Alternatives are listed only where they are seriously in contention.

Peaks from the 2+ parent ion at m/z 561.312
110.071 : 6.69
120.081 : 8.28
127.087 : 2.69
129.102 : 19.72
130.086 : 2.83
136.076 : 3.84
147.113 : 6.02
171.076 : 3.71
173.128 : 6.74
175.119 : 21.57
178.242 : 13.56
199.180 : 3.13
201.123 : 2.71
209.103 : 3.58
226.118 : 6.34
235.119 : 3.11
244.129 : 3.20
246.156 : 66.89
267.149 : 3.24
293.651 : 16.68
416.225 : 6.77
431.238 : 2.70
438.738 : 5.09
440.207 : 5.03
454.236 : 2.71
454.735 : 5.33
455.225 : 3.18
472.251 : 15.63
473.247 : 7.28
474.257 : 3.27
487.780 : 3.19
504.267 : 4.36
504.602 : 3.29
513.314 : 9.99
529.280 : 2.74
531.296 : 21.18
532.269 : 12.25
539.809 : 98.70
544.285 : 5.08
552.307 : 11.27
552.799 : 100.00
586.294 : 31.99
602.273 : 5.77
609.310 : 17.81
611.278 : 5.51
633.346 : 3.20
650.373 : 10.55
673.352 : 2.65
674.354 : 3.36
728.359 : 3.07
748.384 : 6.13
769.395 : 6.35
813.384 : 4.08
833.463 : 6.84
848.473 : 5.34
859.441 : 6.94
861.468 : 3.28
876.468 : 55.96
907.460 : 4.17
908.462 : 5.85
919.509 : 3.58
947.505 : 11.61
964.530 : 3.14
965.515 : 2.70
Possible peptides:
1. [Carbamyl]-SLLRHPEAR: 90%
PTMs: carbamylation on the N-terminus; Formula: C47H80N18O14; Share of listed intensity explained: 52%; Bond coverage: 5 of 8; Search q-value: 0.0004; Source protein: 2-oxoglutarate dehydrogenase complex component E1 (OGDH, Q02218); Order not fixed by the main ion series: S1-L2, L3-R4, P6-E7
Assignments: y1 +R (175.119); y2 +A (246.156); y4 +PE (472.251); y5 +H (609.310); b2 +[Carbamyl]-SL (244.129); b4 +LR (513.314); b5 +H (650.373); b7 +PE (876.468); b7^2 (438.738); b8 +A (947.505); b8^2 (474.257); y4-H2O (454.236); y4-NH3 (455.225); y6-NH3 (748.384); y7-NH3 (861.468); y7-NH3^2 (431.238); y8-NH3^2 (487.780); b2-H2O (226.118); b5-NH3 (633.346); b7-NH3 (859.441); a7 (848.473); a8 (919.509); p-H2O^2 (552.307); p-NH3^2 (552.799); int(HP) (235.119); Imm-H (110.071)

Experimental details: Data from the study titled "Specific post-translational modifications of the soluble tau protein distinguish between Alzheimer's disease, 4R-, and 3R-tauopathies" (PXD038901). Sample organism: Homo sapiens. The sample: material: post mortem brain cortex. Enzyme used for proteolysis: trypsin. Setup: Orbitrap Fusion Lumos, HCD.